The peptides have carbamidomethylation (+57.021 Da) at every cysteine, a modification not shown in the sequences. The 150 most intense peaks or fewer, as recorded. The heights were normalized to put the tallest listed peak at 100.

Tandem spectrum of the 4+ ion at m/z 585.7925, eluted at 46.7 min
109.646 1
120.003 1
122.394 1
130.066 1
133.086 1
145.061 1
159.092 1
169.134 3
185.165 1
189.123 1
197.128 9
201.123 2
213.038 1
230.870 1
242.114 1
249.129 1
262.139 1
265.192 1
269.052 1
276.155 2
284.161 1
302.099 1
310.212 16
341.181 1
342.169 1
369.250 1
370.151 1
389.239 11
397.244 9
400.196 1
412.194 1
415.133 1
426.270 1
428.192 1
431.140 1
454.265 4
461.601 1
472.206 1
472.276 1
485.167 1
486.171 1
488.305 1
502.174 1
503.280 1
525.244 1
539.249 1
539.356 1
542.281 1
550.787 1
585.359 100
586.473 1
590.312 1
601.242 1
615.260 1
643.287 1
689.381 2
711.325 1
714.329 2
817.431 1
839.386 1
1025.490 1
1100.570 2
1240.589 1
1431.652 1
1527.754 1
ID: IVN[Deamidated]GEEAVPGSWPWQVSLQDK (medium)
Measured neutral mass: 2339.141 Da
Labelled peaks: imm. W at 159.092, a2 at 185.165, y2 at 262.139, y4 at 503.280, y9-NH3++ at 542.281, y9++ at 550.787, y5 at 590.312, b6 at 643.287, y6 at 689.381, b7 at 714.329, y7 at 817.431, y9 at 1100.570, b12 at 1240.589, y13 at 1527.754

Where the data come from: Enzyme: trypsin. The experiment used HCD for fragmentation.